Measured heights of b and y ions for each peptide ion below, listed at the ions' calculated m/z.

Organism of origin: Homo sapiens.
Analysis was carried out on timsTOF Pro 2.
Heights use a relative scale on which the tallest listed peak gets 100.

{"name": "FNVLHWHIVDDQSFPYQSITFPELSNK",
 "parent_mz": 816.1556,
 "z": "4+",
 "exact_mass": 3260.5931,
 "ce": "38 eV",
 "mz": [262.1186, 344.1872, 348.1877, 361.1870, 461.2718, 474.2711, 524.7873, 573.8140, 590.3144, 611.3300, 632.3326, 687.3672, 752.8702, 796.3862, 797.4093, 834.4356, 869.9205, 879.4409, 918.4468, 934.4683, 935.4833, 943.4702, 999.9785, 1000.9836, 1047.5522, 1048.5674, 1064.0078, 1107.5238, 1108.0314, 1135.5994, 1146.6207, 1164.5734, 1261.6477, 1263.6580, 1326.1425, 1426.7213],
 "i": [35.4, 45.1, 39.4, 66.8, 23.0, 36.7, 38.1, 33.2, 23.4, 27.4, 45.1, 100.0, 62.8, 50.9, 24.8, 46.5, 39.4, 24.3, 31.4, 27.0, 62.0, 29.6, 49.1, 45.1, 42.5, 24.8, 30.1, 27.9, 9.3, 21.7, 12.8, 55.8, 38.5, 26.5, 23.0, 21.2],
 "label": ["b2", "y6²⁺", "y3", "b3", "y4", "b4", "y9²⁺", "b9²⁺", "y5", "b5", "y11²⁺", "y6", "b12²⁺", "b13²⁺", "b6", "y7", "b14²⁺", "y15²⁺", "b15²⁺", "b7", "y8", "y16²⁺", "b16²⁺", "y17²⁺", "b8", "y9", "b17²⁺", "b18²⁺", "y19²⁺", "y10", "b9", "y20²⁺", "b10", "y11", "y22²⁺", "y12"]}

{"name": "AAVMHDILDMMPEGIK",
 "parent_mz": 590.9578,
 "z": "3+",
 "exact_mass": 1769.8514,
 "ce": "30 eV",
 "mz": [272.1605, 317.2183, 369.6838, 446.2609, 460.7144, 483.7393, 543.3137, 625.2762, 674.3542, 699.8414, 738.3604, 765.3617, 805.3947, 814.8959, 850.4144, 851.4444, 920.4216, 966.4713, 1033.5056, 1097.5118, 1146.5897, 1228.5522, 1261.6167],
 "i": [41.5, 50.0, 35.1, 19.4, 33.9, 32.3, 33.9, 53.2, 56.4, 39.1, 45.2, 81.8, 26.2, 100.0, 54.1, 19.0, 23.4, 59.7, 28.2, 25.4, 23.4, 10.1, 22.2],
 "label": ["y5²⁺", "y3", "b7²⁺", "y4", "y8²⁺", "b9²⁺", "y5", "b6", "y6", "y12²⁺", "b7", "y13²⁺", "y7", "y14²⁺", "y15²⁺", "b8", "y8", "b9", "y9", "b10", "y10", "b11", "y11"]}

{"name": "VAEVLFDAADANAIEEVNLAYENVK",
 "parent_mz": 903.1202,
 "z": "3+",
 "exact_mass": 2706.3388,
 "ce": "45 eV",
 "mz": [246.1812, 300.1554, 360.2242, 399.2238, 489.2667, 512.3079, 652.3301, 654.3275, 659.3763, 710.8696, 723.3672, 774.4033, 803.4096, 836.4512, 845.4404, 916.4775, 950.4942, 1031.5044, 1049.5626, 1098.5264, 1102.5415, 1178.6052, 1216.5845, 1287.6216, 1307.6478, 1400.7056, 1420.7318, 1491.7689],
 "i": [25.2, 23.9, 8.7, 20.7, 48.7, 16.3, 25.0, 18.0, 13.0, 14.8, 100.0, 19.6, 13.5, 10.2, 50.2, 6.3, 21.7, 18.5, 14.6, 25.2, 13.7, 25.9, 13.0, 14.3, 22.0, 2.6, 2.4, 5.0],
 "label": ["y2", "b3", "y3", "b4", "y4", "b5", "y5", "y11²⁺", "b6", "y12²⁺", "y6", "b7", "y14²⁺", "y7", "b8", "b9", "y8", "b10", "y9", "y20²⁺", "b11", "y10", "b12", "b13", "y11", "b14", "y12", "y13"]}

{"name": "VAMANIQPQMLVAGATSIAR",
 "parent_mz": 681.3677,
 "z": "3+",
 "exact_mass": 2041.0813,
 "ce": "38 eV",
 "mz": [246.1561, 302.1533, 309.6821, 338.1928, 359.2401, 373.1904, 446.2722, 487.2333, 547.3198, 600.3174, 618.3569, 657.8635, 675.3784, 721.8928, 728.3760, 746.4155, 825.4287, 845.4839, 953.4873, 958.5680, 1084.5278, 1089.6085, 1197.6118, 1217.6671, 1296.6803, 1314.7198],
 "i": [5.2, 9.6, 6.2, 4.7, 2.4, 5.5, 5.9, 11.4, 7.6, 22.5, 21.6, 12.9, 68.6, 5.7, 30.9, 100.0, 5.6, 57.7, 18.7, 9.3, 12.4, 5.9, 8.3, 4.6, 3.5, 2.6],
 "label": ["y2", "b3", "y6²⁺", "y7²⁺", "y3", "b4", "y4", "b5", "y5", "b6", "y6", "y13²⁺", "y7", "y14²⁺", "b7", "y8", "b8", "y9", "b9", "y10", "b10", "y11", "b11", "y12", "b12", "y13"]}

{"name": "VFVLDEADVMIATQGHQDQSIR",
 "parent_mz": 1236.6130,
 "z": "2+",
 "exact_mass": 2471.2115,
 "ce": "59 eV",
 "mz": [459.2966, 503.2936, 618.3206, 703.3661, 746.3792, 774.4033, 883.4380, 889.4302, 940.4595, 988.4986, 1068.5181, 1119.5391, 1169.5658, 1232.6232, 1240.6029, 1484.7274, 1589.7880],
 "i": [66.1, 58.1, 56.2, 92.9, 82.1, 70.6, 42.8, 18.8, 44.7, 44.7, 82.1, 56.2, 100.0, 8.0, 78.6, 8.0, 8.0],
 "label": ["b4", "y4", "y5", "b6", "y6", "b7", "y7", "b8", "y8", "b9", "y9", "b10", "y10", "b11", "y11", "y13", "b15"]}

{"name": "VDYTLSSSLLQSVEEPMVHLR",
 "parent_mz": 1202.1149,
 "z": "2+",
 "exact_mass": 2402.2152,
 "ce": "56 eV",
 "mz": [215.1026, 479.2137, 592.2977, 752.4236, 766.3618, 881.4662, 966.4778, 1010.5088, 1079.5619, 1109.5771, 1196.6093, 1324.6678],
 "i": [7.8, 100.0, 88.7, 42.6, 39.1, 53.0, 52.2, 39.1, 67.8, 52.2, 50.4, 27.0],
 "label": ["b2", "b4", "b5", "y6", "b7", "y7", "b9", "y8", "b10", "y9", "y10", "y11"]}

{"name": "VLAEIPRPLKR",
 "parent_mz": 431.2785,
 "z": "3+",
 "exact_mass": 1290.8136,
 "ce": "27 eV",
 "mz": [383.7560, 413.2395, 440.2980, 504.8193, 513.3508, 540.3378, 596.8799, 766.5046],
 "i": [6.2, 23.5, 24.4, 18.0, 11.8, 100.0, 68.6, 10.2],
 "label": ["y6²⁺", "b4", "y7²⁺", "y8²⁺", "y4", "y9²⁺", "y10²⁺", "y6"]}

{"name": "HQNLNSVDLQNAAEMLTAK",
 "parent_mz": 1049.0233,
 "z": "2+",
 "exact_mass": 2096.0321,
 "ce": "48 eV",
 "mz": [319.1976, 607.2947, 763.4019, 793.3951, 908.4221, 1021.5061, 1076.5405, 1263.6077, 1304.6515],
 "i": [81.2, 82.8, 96.9, 32.8, 100.0, 42.2, 31.2, 53.1, 43.8],
 "label": ["y3", "b5", "y7", "b7", "b8", "b9", "y10", "b11", "y12"]}

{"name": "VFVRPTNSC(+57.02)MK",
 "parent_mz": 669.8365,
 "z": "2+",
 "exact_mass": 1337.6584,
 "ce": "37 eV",
 "mz": [278.1533, 525.2159, 639.2589, 901.4890, 1192.5602],
 "i": [68.1, 63.8, 33.6, 57.8, 100.0],
 "label": ["y2", "y4", "y5", "b8", "b10"]}

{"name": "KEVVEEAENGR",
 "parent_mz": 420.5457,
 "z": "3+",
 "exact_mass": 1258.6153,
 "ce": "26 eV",
 "mz": [346.1833, 357.2133, 456.2816, 475.2259, 546.2631, 585.3243, 675.3057, 714.3668, 785.4039, 804.3483, 1028.4895],
 "i": [43.0, 75.5, 70.4, 74.8, 43.0, 62.9, 100.0, 58.5, 67.4, 32.6, 6.7],
 "label": ["y3", "b3", "b4", "y4", "y5", "b5", "y6", "b6", "b7", "y7", "b9"]}

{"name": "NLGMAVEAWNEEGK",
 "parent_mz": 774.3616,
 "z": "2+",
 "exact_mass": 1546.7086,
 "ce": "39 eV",
 "mz": [228.1343, 285.1557, 333.1768, 416.1962, 462.2195, 487.2333, 576.2624, 586.3018, 715.3444, 762.3417, 786.3815, 833.3788, 962.4214, 972.4608, 1061.4899, 1132.5270, 1215.5463, 1263.5674, 1320.5889],
 "i": [12.8, 73.9, 30.5, 30.1, 40.9, 44.8, 46.8, 59.6, 50.2, 40.4, 24.6, 82.8, 80.3, 38.9, 39.9, 100.0, 4.9, 57.6, 38.9],
 "label": ["b2", "b3", "y3", "b4", "y4", "b5", "y5", "b6", "b7", "y6", "b8", "y7", "y8", "b9", "y9", "y10", "b11", "y11", "y12"]}

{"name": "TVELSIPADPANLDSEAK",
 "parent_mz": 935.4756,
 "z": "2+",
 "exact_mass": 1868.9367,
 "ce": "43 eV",
 "mz": [330.1660, 347.1925, 434.2245, 443.2500, 530.2820, 549.2515, 643.3661, 662.3356, 740.4189, 776.3785, 811.4560, 847.4156, 926.4829, 944.4683, 1059.4952, 1130.5323, 1227.5852, 1321.6998, 1340.6692, 1427.7013],
 "i": [33.0, 72.4, 46.6, 27.6, 59.1, 41.6, 40.5, 16.1, 3.2, 19.4, 33.3, 36.5, 15.8, 40.5, 16.8, 24.7, 100.0, 21.9, 20.4, 25.8],
 "label": ["b3", "y3", "y4", "b4", "b5", "y5", "b6", "y6", "b7", "y7", "b8", "y8", "b9", "y9", "y10", "y11", "y12", "b13", "y13", "y14"]}

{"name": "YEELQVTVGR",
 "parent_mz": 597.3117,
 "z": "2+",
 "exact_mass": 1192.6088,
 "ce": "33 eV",
 "mz": [293.1132, 331.2088, 422.1558, 432.2565, 531.3250, 535.2399, 659.3835, 663.2985, 762.3668, 772.4676, 901.5101, 1030.5527],
 "i": [37.0, 48.0, 26.4, 31.3, 87.0, 46.3, 52.4, 44.3, 13.8, 100.0, 97.9, 30.1],
 "label": ["b2", "y3", "b3", "y4", "y5", "b4", "y6", "b5", "b6", "y7", "y8", "y9"]}

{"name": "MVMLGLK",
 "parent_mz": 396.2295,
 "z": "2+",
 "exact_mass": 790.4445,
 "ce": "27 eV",
 "mz": [260.1969, 317.2183, 430.3024, 561.3429, 660.4113],
 "i": [86.1, 100.0, 74.6, 20.5, 42.6],
 "label": ["y2", "y3", "y4", "y5", "y6"]}